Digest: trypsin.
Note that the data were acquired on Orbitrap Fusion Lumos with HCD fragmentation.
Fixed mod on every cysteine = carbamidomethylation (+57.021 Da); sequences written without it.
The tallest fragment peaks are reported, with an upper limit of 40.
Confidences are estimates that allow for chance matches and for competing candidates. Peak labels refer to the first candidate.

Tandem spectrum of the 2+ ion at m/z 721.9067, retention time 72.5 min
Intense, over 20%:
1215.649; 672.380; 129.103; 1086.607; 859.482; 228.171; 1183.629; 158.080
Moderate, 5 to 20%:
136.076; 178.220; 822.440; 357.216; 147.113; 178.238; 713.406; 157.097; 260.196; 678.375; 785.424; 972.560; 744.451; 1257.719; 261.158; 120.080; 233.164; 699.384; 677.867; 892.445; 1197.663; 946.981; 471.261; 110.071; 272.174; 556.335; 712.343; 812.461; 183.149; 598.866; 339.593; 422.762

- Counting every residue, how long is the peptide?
  Its length is 12 residues.

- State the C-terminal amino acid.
  K, that is, lysine.

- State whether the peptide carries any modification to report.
  None.

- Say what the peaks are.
  * 147.11 = y1
* 260.20 = y2
* 744.45 = y6
* 859.48 = y7
* 972.56 = y8
* 1086.61 = y9
* 1215.65 = y10
* 672.38 = y11^2+
* 228.17 = b2
* 357.22 = b3
* 471.26 = b4
* 812.46 = b7
* 1183.63 = b10
* 129.10 = y1-18
* 713.41 = prec-17^2+

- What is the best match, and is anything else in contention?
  {"VKENIDILEELK": 0.90}

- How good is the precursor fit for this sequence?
  The expected m/z is 721.9087, making the error -2.7 ppm.